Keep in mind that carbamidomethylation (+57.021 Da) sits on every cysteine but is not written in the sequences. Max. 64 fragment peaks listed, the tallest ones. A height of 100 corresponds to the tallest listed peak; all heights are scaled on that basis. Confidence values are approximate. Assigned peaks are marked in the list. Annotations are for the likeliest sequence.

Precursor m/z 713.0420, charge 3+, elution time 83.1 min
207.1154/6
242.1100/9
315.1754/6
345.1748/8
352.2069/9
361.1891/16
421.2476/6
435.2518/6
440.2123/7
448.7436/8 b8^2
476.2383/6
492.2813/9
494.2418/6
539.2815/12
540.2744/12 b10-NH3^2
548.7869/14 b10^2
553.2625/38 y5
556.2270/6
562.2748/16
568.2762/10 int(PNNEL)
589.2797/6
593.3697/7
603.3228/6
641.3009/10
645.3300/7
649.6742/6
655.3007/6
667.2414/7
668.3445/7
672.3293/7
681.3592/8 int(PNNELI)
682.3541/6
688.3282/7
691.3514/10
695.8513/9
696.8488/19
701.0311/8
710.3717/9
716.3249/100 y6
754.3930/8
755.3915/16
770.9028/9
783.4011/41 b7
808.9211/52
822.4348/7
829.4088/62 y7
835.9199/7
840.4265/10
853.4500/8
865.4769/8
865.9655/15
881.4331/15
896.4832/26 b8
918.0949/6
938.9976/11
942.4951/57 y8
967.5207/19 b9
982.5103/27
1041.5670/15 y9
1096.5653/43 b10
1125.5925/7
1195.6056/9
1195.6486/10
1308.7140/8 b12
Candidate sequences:
1. SKPNNELIAEVLLYSDGFK | 90%
Elemental formula: C97H153N23O31 | Monoisotopic mass: 2136.1103 Da | Precursor error: -2.9 ppm | Intensity explained: 49% | Bond coverage: 8 of 18

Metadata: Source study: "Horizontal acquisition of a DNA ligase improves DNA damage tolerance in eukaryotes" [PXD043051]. Source species: Adineta vaga. Recorded for this sample: material: whole animal soluble protein extract. The protease used was trypsin. Instrument = timsTOF Pro.